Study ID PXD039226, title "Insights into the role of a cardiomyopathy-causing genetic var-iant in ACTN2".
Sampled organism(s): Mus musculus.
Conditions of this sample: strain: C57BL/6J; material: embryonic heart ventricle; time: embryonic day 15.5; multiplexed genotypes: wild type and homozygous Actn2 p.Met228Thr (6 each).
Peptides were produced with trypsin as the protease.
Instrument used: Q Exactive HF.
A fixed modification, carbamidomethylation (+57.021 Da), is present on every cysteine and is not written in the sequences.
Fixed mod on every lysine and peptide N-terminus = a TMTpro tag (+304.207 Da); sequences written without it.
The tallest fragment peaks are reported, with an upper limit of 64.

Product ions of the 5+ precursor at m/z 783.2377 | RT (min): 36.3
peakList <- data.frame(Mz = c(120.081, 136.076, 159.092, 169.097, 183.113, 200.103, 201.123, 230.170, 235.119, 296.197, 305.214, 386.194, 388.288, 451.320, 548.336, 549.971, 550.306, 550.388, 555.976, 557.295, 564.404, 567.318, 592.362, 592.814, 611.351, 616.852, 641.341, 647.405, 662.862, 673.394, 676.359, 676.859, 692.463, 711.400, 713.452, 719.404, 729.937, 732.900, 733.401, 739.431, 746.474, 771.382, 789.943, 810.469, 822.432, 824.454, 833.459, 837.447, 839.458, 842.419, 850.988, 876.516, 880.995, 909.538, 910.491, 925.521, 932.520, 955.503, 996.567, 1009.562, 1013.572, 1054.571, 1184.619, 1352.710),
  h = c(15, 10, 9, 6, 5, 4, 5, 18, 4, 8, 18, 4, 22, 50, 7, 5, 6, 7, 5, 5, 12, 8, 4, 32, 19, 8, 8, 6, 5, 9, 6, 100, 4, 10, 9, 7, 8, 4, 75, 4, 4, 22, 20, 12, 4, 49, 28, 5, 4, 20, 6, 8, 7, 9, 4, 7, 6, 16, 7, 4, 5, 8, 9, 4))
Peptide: RNPFMYAPAILSLAAQYDKVVLACCK [firm, 99%]
Modified residues: only the fixed ones
Molecular formula: C159[13C]21H290N38[15N]6O45S3
Precursor error: +1.9 ppm
Explained intensity: 73%
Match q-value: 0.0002
Protein: Alpha-fetoprotein (Afp, P02772)
Neutral mass: 3911.152 Da
Residues whose order the peaks leave open: R1-Y6, L13-A14, A15-Q16, D18-V20
Explained peaks: 451.32 is y1 | 611.35 is y2 | 771.38 is y3 | 386.19 is y3^2 | 842.42 is y4 | 955.50 is y5 | 1054.57 is y6 | 850.99 is y9^2 | 932.52 is y10^2 | 557.30 is b6^2 | 1184.62 is b7 | 592.81 is b7^2 | 641.34 is b8^2 | 1352.71 is b9 | 676.86 is b9^2 | 733.40 is b10^2 | 789.94 is b11^2 | 833.46 is b12^2 | 925.52 is b14^2 | 824.45 is b12-18^2 | 881.00 is b13-18^2 | 169.10 is int(AP) | 183.11 is int(LS-18) | 200.10 is int(AQ) | 201.12 is int(LS) | 548.34 is int(DK) | 647.41 is int(DKV) | 711.40 is int(YDK) | 746.47 is int(DKVV) | 810.47 is int(YDKV) | 839.46 is int(QYDK) | 120.08 is Imm-F | 136.08 is Imm-Y | 305.21 is cleaved tag